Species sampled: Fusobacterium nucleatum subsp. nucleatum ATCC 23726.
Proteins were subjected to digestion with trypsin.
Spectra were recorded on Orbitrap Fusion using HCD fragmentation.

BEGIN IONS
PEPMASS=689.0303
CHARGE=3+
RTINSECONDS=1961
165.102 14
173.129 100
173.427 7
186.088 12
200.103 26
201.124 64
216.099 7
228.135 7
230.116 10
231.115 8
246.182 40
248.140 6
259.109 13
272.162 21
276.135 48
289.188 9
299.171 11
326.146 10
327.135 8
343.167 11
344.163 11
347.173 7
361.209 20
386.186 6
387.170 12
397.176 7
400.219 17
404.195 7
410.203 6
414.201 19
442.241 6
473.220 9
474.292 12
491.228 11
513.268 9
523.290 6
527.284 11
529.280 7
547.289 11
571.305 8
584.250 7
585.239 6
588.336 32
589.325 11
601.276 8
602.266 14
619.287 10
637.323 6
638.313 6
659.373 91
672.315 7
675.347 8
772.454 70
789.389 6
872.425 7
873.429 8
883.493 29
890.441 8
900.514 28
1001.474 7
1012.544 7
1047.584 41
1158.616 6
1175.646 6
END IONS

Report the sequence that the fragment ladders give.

The uncharged mass of the precursor at m/z 689.0303 (3+) is 2064.069 Da.

For the y series, read from the C-terminus and start from water plus a proton (19.018):
y2 246.182: +227.164 = possibly K + V
y3 361.209: +115.027 = D
y4 474.292: +113.083 = L/I
y5 588.336: +114.044 = N
y6 659.373: +71.037 = A
y7 772.454: +113.081 = L/I
y8 900.514: +128.060 = Q
y9 1047.584: +147.070 = F
y10 1175.646: +128.062 = Q
Final y -> MH+: 889.43 = a stretch that the mass alone does not identify

The b-ion series, read from the N-terminus, with a start of 1.007 (one proton):
b2 201.124: +200.117 = possibly L/I + S, or T + V
b3 272.162: +71.038 = A
b4 400.219: +128.057 = Q
b5 547.289: +147.070 = F
b6 675.347: +128.058 = Q
b7 789.389: +114.042 = N
b8 890.441: +101.052 = T

Result: [gap 200.117]AQFQNTQFQLANLD[gap 227.164], incomplete where a mass is shown. Each L may be isoleucine.

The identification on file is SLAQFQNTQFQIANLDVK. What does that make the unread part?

200.117 = SL (calculated 200.116)
227.164 = VK (calculated 227.163)
The whole peptide comes to 2064.064 Da, against 2064.069 measured.

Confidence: 0.99
What each peak is:
246.182,y2
361.209,y3
474.292,y4
588.336,y5
659.373,y6
772.454,y7
900.514,y8
1047.584,y9
1175.646,y10
201.124,b2
272.162,b3
400.219,b4
547.289,b5
675.347,b6
789.389,b7
890.441,b8
571.305,y5-NH3
883.493,y8-NH3
1158.616,y10-NH3
529.280,b5-H2O
872.425,b8-H2O
1001.474,b9-NH3
173.129,a2
186.088,AN internal
200.103,AQ internal
216.099,NT internal
228.135,NL internal
230.116,TQ internal
248.140,QF-CO internal
276.135,QF internal
299.171,IAN internal
347.173,AQF internal
404.195,QFQ internal
414.201,ANLD internal
491.228,FQNT internal